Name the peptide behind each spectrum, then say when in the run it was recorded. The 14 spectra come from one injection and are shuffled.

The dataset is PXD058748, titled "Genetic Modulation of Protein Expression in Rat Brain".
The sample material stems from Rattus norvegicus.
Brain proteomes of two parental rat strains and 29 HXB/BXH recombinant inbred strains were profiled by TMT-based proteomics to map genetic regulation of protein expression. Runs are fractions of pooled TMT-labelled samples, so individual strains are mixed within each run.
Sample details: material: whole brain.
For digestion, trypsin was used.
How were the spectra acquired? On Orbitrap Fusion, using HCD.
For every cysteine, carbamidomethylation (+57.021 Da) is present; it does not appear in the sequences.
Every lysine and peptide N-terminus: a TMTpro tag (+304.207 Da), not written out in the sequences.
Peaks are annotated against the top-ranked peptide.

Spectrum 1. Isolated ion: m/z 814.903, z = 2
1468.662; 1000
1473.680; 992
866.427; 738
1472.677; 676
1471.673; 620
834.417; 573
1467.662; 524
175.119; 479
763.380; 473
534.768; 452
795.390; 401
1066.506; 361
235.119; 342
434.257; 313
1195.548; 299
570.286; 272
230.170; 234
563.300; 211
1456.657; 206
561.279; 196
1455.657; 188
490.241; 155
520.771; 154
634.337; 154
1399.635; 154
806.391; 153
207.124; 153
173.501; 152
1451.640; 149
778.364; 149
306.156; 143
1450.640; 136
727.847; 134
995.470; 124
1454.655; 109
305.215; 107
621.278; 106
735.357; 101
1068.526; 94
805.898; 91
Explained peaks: 175.119 y1 | 207.124 internal PH-CO | 235.119 internal PH | 305.215 intact tag | 306.156 internal APH | 434.257 b1 | 490.241 y3 | 534.768 b7++ | 561.279 y4 | 563.300 b2 | 570.286 b8++ | 621.278 internal PHAWE | 634.337 b3 | 727.847 b10++ | 763.380 b4 | 778.364 y6-NH3 | 795.390 y6 | 805.898 p-H2O++ | 806.391 p-NH3++ | 834.417 b5 | 866.427 y7 | 995.470 y8 | 1066.506 y9 | 1068.526 b7 | 1195.548 y10
Best hit: EEAEAPHAWER [99%]
RT (min): 18.9

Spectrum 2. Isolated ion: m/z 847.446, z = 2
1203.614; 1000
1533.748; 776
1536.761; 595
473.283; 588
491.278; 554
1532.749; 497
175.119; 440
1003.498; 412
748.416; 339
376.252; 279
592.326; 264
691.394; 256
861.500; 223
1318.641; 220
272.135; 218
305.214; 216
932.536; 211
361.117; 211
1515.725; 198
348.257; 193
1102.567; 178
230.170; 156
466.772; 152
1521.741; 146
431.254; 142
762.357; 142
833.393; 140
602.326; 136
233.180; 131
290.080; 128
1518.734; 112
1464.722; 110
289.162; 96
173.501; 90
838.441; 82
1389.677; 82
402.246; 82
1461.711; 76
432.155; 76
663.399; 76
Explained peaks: 175.119 y1 | 272.135 y2-NH3 | 289.162 y2 | 290.080 internal CE | 305.214 intact tag | 348.257 a1 | 361.117 internal ACE | 376.252 b1 | 402.246 y3 | 432.155 internal ACEA | 473.283 y4 | 491.278 b2 | 592.326 b3 | 602.326 y5 | 663.399 a4 | 691.394 b4 | 748.416 b5 | 762.357 y6 | 833.393 y7 | 838.441 p-H2O++ | 861.500 b6 | 932.536 b7 | 1003.498 y9 | 1102.567 y10 | 1203.614 y11 | 1318.641 y12
Best hit: ADTVGLACEAINR [99%]
RT (min): 44.8

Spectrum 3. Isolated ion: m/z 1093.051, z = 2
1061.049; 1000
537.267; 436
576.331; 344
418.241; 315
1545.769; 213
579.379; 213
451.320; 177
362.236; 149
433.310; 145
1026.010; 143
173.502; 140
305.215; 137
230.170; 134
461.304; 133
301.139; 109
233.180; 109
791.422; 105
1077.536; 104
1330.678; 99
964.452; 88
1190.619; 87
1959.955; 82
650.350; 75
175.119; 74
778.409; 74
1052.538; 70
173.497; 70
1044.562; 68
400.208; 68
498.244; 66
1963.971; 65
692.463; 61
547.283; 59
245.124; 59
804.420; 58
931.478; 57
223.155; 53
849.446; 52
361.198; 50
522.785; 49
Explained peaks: 175.119 y1 | 245.124 y2-NH3 | 305.215 intact tag | 362.236 b1 | 418.241 y4 | 433.310 a2 | 461.304 b2 | 547.283 y5 | 576.331 b3 | 791.422 b5 | 804.420 y8 | 931.478 b7-CH4SO | 964.452 y9 | 1044.562 b8-CH4SO | 1061.049 p-CH4SO++ | 1077.536 y10 | 1190.619 y11 | 1330.678 y13-CH4SO | 1545.769 y15-CH4SO
Best hit: GVDSQGM[Oxidation]LLCASVEGVSR [99%]
RT (min): 52.8

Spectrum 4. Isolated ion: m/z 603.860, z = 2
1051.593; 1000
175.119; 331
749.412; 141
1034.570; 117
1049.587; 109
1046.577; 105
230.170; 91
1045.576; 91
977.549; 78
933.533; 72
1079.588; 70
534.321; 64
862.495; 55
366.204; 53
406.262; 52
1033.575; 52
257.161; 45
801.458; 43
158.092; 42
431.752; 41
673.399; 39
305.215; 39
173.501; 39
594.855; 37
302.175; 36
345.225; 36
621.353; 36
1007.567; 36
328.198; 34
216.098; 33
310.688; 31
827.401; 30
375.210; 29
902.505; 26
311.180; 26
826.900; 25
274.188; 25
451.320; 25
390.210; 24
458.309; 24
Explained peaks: 158.092 y1-NH3 | 175.119 y1 | 257.161 y2-NH3 | 274.188 y2 | 305.215 intact tag | 328.198 y3-NH3 | 345.225 y3 | 406.262 b1 | 458.309 y4 | 534.321 b2 | 594.855 p-H2O++ | 621.353 b3 | 673.399 y6 | 749.412 b4 | 801.458 y7 | 862.495 b5 | 933.533 b6
Best hit: TQSQLAVR [99%]
RT (min): 18.1

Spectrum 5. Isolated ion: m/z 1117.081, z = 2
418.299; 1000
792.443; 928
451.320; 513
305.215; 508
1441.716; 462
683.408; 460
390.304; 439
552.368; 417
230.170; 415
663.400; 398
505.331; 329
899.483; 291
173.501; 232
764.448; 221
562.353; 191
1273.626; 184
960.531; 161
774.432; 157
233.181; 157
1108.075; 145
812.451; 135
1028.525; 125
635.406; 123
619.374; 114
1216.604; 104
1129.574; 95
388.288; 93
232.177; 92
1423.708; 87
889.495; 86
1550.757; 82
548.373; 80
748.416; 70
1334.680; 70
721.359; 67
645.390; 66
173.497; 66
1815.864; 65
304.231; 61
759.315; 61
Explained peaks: 305.215 intact tag | 390.304 a1 | 418.299 b1 | 451.320 y1 | 505.331 b2 | 552.368 y2 | 562.353 b3 | 635.406 a4 | 645.390 b4-H2O | 663.400 b4 | 683.408 y3 | 721.359 y11++ | 764.448 a5 | 774.432 b5-H2O | 792.443 b5 | 812.451 y4 | 889.495 b6 | 899.483 y5 | 960.531 b7 | 1028.525 y6 | 1108.075 p-H2O++ | 1129.574 y7 | 1216.604 y8 | 1273.626 y9 | 1334.680 b11 | 1423.708 y11-H2O | 1441.716 y11 | 1550.757 b13 | 1815.864 y15
Best hit: ISGTEPAGSTESEMTK [99%]
RT (min): 35.5

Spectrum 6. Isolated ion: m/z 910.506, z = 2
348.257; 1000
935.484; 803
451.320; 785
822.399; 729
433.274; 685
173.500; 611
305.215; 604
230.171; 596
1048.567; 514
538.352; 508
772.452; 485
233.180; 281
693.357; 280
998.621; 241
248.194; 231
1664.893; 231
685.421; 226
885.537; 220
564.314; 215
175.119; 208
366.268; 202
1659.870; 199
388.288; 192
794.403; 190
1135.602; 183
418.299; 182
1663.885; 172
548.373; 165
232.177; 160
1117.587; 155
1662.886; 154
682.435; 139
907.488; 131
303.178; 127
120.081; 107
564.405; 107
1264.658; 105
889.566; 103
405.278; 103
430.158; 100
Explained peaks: 120.081 immonium F | 305.215 intact tag | 405.278 a1 | 433.274 b1 | 451.320 y1 | 538.352 y2 | 564.314 b2 | 685.421 y3 | 693.357 b3 | 772.452 y4 | 794.403 a4 | 822.399 b4 | 885.537 y5 | 907.488 a5 | 935.484 b5 | 998.621 y6 | 1048.567 b6 | 1117.587 b7-H2O | 1135.602 b7 | 1264.658 b8-H2O
Best hit: QMEELLSFSK [99%]
RT (min): 83.9

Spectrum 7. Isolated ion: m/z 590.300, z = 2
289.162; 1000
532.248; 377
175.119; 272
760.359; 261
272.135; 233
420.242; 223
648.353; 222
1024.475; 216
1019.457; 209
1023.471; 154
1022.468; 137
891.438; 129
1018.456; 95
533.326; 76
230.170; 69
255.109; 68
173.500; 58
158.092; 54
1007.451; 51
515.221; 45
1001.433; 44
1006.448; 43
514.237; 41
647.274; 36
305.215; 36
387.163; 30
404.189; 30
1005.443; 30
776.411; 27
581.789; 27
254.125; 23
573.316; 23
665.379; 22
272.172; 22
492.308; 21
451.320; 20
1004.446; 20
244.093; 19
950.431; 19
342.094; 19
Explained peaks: 158.092 y1-NH3 | 175.119 y1 | 244.093 internal DQ | 272.135 y2-NH3 | 289.162 y2 | 305.215 intact tag | 387.163 y3-NH3 | 404.189 y3 | 420.242 b1 | 514.237 y4-H2O | 515.221 y4-NH3 | 532.248 y4 | 533.326 b2 | 581.789 p-NH3++ | 647.274 y5 | 648.353 b3 | 760.359 y6 | 776.411 b4 | 891.438 b5
Best hit: DIDQDNR [99%]
RT (min): 13.5

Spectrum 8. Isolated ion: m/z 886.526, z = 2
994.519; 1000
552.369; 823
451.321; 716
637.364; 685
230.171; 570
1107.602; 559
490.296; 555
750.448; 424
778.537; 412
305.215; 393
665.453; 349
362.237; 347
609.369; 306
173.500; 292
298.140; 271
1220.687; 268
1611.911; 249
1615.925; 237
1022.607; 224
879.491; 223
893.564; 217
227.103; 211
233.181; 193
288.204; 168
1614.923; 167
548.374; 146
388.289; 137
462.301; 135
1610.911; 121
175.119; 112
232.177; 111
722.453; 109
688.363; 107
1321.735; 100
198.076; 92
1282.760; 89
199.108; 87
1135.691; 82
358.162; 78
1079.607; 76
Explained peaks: 305.215 intact tag | 358.162 internal IED | 362.237 b1 | 451.321 y1 | 462.301 a2 | 490.296 b2 | 552.369 y2 | 609.369 a3 | 637.364 b3 | 665.453 y3 | 722.453 a4 | 750.448 b4 | 778.537 y4 | 879.491 b5 | 893.564 y5 | 994.519 b6 | 1022.607 y6 | 1079.607 a7 | 1107.602 b7 | 1135.691 y7 | 1220.687 b8 | 1282.760 y8 | 1321.735 b9
Best hit: GQFIEDLITK [99%]
RT (min): 90.3

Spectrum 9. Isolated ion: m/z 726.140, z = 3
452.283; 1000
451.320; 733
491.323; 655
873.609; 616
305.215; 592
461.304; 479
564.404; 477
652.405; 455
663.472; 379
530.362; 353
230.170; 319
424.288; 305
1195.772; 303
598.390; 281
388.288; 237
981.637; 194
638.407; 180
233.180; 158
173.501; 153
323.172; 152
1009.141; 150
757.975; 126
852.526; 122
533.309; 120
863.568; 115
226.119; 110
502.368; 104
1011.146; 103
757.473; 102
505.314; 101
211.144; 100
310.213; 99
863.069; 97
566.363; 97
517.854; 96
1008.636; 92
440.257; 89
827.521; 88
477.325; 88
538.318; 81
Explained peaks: 211.144 internal PI | 226.119 internal PQ | 305.215 intact tag | 310.213 internal PIV | 323.172 internal PPQ | 424.288 a1 | 451.320 y1 | 452.283 b1 | 491.323 b3++ | 502.368 internal PK-CO | 530.362 internal PK | 533.309 internal PPQPI | 564.404 y2 | 598.390 y8++ | 652.405 b6++ | 663.472 y3 | 757.473 b8++ | 757.975 b8++ M+1 | 852.526 internal PKPPQ | 863.069 y10++ | 863.568 y10++ M+1 | 873.609 y5 | 981.637 b3 | 1195.772 y8
Best hit: FPKPPQPIVLK [99%]
RT (min): 74.4

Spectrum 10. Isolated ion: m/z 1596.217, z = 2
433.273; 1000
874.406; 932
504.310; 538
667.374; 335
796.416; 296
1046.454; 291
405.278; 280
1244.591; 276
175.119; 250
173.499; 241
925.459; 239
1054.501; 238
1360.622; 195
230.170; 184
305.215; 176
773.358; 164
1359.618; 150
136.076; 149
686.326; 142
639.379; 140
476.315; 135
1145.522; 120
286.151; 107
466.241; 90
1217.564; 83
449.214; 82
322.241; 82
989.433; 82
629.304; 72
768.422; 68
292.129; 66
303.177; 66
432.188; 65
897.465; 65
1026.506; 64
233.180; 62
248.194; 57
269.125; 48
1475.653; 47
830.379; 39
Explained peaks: 136.076 immonium Y | 175.119 y1 | 286.151 y2-NH3 | 292.129 internal YQ | 303.177 y2 | 305.215 intact tag | 405.278 a1 | 433.273 b1 | 449.214 y3-NH3 | 466.241 y3 | 476.315 a2 | 504.310 b2 | 629.304 y4 | 639.379 a3 | 667.374 b3 | 686.326 y5 | 768.422 a4 | 773.358 y6 | 796.416 b4 | 874.406 y7 | 897.465 a5 | 925.459 b5 | 989.433 y8 | 1026.506 a6 | 1046.454 y9 | 1054.501 b6 | 1145.522 y10 | 1217.564 b7 | 1244.591 y11 | 1359.618 y12 | 1360.622 y12 M+1 | 1475.653 b10
Best hit: QAYEEEYGSNLEDDVVGDTSGYYQR [99%]
RT (min): 66.5

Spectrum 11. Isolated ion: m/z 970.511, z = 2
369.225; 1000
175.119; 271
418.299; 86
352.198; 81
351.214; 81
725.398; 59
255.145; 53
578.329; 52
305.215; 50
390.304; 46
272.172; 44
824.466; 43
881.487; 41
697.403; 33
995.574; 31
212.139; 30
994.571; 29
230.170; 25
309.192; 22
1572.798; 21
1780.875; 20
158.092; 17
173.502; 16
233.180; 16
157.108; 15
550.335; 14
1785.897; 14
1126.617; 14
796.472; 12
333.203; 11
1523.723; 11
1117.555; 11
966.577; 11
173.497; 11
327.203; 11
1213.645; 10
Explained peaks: 157.108 y1-H2O | 158.092 y1-NH3 | 175.119 y1 | 255.145 y2-NH3 | 272.172 y2 | 305.215 intact tag | 351.214 y3-H2O | 352.198 y3-NH3 | 369.225 y3 | 390.304 a1 | 418.299 b1 | 550.335 a2 | 578.329 b2 | 697.403 a3 | 725.398 b3 | 796.472 a4 | 824.466 b4 | 881.487 b5 | 966.577 a6 | 994.571 b6 | 995.574 b6 M+1
Best hit: LCFVGLMSMIDPPR [99%]
RT (min): 98.3

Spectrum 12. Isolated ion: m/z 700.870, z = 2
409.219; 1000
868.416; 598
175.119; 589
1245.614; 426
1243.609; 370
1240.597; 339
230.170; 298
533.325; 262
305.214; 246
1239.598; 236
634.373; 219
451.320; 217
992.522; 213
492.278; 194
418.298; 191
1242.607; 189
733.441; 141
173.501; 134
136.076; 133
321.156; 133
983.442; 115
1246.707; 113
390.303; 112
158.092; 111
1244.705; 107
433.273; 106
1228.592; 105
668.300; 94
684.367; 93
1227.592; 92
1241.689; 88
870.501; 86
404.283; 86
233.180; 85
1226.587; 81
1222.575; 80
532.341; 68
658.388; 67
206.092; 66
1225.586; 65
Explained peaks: 136.076 immonium Y | 158.092 y1-NH3 | 175.119 y1 | 305.214 intact tag | 321.156 y2-NH3 | 390.303 a1 | 409.219 y3 | 418.298 b1 | 533.325 b2 | 634.373 b3 | 668.300 y6 | 733.441 b4 | 868.416 y8 | 983.442 y9 | 992.522 b7
Best hit: LDTVGSDAYR [99%]
RT (min): 31.4

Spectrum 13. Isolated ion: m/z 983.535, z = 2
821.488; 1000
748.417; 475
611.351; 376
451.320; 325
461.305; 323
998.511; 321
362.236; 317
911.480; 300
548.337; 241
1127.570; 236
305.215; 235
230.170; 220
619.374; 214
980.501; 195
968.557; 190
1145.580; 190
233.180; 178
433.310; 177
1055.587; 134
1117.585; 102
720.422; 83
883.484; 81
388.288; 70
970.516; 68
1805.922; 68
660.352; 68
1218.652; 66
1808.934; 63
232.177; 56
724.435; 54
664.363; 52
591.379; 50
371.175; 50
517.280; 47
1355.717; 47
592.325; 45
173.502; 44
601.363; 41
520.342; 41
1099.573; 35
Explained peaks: 305.215 intact tag | 362.236 b1 | 371.175 internal PLC | 433.310 a2 | 451.320 y1 | 461.305 b2 | 520.342 a3 | 548.337 b3 | 591.379 a4 | 601.363 b4-H2O | 611.351 y2 | 619.374 b4 | 720.422 a5 | 724.435 y3 | 748.417 b5 | 821.488 y4 | 883.484 a6 | 911.480 b6 | 968.557 y5 | 970.516 a7 | 980.501 b7-H2O | 998.511 b7 | 1055.587 y6 | 1117.585 a8 | 1127.570 b8-H2O | 1145.580 b8 | 1218.652 y7 | 1355.717 b10
Best hit: GVSAEYSFPLCK [99%]
RT (min): 66.9

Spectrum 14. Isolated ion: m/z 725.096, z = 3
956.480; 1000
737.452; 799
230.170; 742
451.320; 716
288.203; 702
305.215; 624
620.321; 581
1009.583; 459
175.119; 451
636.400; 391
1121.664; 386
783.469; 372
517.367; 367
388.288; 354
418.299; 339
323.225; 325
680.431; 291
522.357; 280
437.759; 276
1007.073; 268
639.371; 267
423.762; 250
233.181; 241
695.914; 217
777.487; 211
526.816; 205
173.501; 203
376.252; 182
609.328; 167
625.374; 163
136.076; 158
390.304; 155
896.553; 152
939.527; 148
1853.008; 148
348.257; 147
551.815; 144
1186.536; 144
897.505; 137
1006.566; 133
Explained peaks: 305.215 intact tag | 348.257 a1 | 376.252 b1 | 451.320 y1 | 522.357 y2 | 526.816 b4++ | 620.321 b3 | 636.400 y3 | 639.371 b6++ | 695.914 b7++ | 777.487 y8++ | 783.469 y4 | 896.553 y5 | 1121.664 y7
Best hit: AEDKPQLFNAK [99%]
Another precursor seems to contribute: IVYGHLDDPANQEIER/3 at m/z 725.05, with 175.119 y1 | 517.367 b2 | 680.431 b3 | 737.452 b4 | 956.480 y8 | 1186.536 y10
RT (min): 46.5